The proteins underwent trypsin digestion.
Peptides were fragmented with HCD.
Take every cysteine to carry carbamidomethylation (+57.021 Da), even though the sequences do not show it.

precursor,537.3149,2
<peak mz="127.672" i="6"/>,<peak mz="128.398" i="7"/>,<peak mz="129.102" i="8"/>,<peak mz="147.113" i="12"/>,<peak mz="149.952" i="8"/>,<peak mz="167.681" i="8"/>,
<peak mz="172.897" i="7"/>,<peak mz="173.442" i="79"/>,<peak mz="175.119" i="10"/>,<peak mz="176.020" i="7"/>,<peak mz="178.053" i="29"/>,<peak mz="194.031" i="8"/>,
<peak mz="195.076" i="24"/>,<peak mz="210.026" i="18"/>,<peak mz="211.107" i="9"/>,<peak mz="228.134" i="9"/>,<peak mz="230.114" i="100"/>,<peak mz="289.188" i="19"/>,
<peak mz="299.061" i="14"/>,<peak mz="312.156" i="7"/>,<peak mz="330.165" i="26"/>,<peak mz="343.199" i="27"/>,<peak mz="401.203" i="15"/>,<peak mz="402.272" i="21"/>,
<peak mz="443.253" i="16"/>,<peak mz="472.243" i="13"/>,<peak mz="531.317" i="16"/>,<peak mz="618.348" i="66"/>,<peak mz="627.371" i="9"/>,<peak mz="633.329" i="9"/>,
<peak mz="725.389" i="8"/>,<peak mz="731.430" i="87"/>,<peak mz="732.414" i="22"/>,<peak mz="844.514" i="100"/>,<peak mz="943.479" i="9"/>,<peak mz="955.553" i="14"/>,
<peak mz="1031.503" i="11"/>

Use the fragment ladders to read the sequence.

Precursor m/z 537.3149 at 2+ works out to 1072.615 Da neutral mass.

Take water plus a proton (19.018) as the start and read the y series from the C-terminus:
y1 147.113: +128.095 = K
y3 289.188: +142.075 = perhaps A + A
y4 402.272: +113.084 = L/I
y5 531.317: +129.045 = E
y6 618.348: +87.031 = S
y7 731.430: +113.082 = L/I
y8 844.514: +113.084 = L/I
Difference between MH+ and the last y ion: 229.11 = a gap that could be Q + T

Take a proton (1.007) as the start and read the b series from the N-terminus:
b2 230.114: +229.107 = a gap that could be Q + T
b3 343.199: +113.085 = L/I

What the steps support is [gap 229.107]LLSEL[gap 142.075]K; they leave the rest open. L = Leu or Ile.

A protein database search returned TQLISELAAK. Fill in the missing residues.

Gap 229.107 -> TQ (229.106)
Gap 142.075 -> AA (142.074)
Whole peptide: calculated 1072.613 Da, measured 1072.615.

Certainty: 99%
Fragment matches:
ion	m/z
y1-H2O	129.102
y1	147.113
b2	230.114
y3	289.188
int(ISE-H2O)	312.156
int(ISE)	330.165
b3	343.199
int(SELA)	401.203
y4	402.272
int(LISE)	443.253
y5	531.317
y6	618.348
y7	731.430
y8	844.514
y9-NH3	955.553